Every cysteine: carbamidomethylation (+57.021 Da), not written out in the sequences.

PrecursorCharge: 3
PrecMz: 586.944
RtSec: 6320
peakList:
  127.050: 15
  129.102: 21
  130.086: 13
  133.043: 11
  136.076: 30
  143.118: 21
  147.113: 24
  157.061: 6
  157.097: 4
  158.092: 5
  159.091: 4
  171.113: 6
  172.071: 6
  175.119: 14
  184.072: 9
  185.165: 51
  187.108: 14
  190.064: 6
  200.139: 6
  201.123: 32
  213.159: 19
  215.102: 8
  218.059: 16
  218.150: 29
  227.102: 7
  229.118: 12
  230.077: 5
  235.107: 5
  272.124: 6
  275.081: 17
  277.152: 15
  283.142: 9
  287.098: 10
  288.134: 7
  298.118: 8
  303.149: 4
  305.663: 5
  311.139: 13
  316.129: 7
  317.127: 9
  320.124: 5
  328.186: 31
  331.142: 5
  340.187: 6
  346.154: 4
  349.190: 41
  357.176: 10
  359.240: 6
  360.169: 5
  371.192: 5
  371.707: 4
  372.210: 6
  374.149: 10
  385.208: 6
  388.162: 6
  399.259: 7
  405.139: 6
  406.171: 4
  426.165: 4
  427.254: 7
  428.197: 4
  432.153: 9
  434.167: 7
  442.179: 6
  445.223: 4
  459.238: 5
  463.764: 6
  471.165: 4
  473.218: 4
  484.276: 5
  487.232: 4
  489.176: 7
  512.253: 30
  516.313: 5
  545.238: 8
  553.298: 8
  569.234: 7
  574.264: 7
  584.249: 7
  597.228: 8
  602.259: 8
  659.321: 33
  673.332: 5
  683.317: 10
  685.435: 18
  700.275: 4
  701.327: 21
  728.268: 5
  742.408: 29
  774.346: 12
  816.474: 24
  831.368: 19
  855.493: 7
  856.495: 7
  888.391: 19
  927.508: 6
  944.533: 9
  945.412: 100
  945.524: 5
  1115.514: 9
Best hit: VLDVGCGIGGGDFYMAK (99%)
Explained intensity: 67% | Bond coverage: 15 of 16 | From protein: phosphoethanolamine N-methyltransferase (pmt, A0A8C4GPJ6) | Taxon: Dicentrarchus labrax | Precursor neutral mass: 1757.810 Da
Fragment annotation:
  129.102 y1-H2O
  130.086 y1-NH3
  133.043 C(cam) immonium
  136.076 Y immonium
  143.118 int. GI-CO
  147.113 y1
  157.097 int. VG
  171.113 int. GI
  172.071 int. GGG
  185.165 a2
  187.108 int. DV-CO
  190.064 int. GC-CO
  200.139 y2-H2O
  201.123 y2-NH3
  213.159 b2
  215.102 int. DV
  218.059 int. GC
  218.150 y2
  230.077 int. GGD
  272.124 int. DVG
  275.081 int. GCG
  283.142 int. FY-CO
  287.098 int. GGGD
  311.139 int. FY
  317.127 int. VGC
  320.124 int. GDF
  328.186 b3
  331.142 int. CGI
  349.190 y3
  374.149 int. VGCG
  385.208 int. LDVG
  388.162 int. GCGI
  399.259 a4
  426.165 int. DFY
  427.254 b4
  432.153 int. DVGC
  442.179 int. FYM
  484.276 b5
  512.253 y4
  659.321 y5
  673.332 a7
  683.317 b7-H2O
  701.327 b7
  774.346 y6
  831.368 y7
  888.391 y8
  945.412 y9
  1115.514 y11
Probably mixed in: DLQMVNIALR, 2+, precursor 586.83. Ions: y1 175.119, b2 229.118, b3 357.176, y3 359.240, y6 685.435, y7 816.474, y8 944.533

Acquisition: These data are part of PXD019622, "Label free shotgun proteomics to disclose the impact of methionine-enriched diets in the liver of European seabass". The analysed material came from Dicentrarchus labrax. Recorded for this sample: material: liver; time: 85 days of feeding. Cleavage enzyme: trypsin. Mass spectrometer: Q Exactive.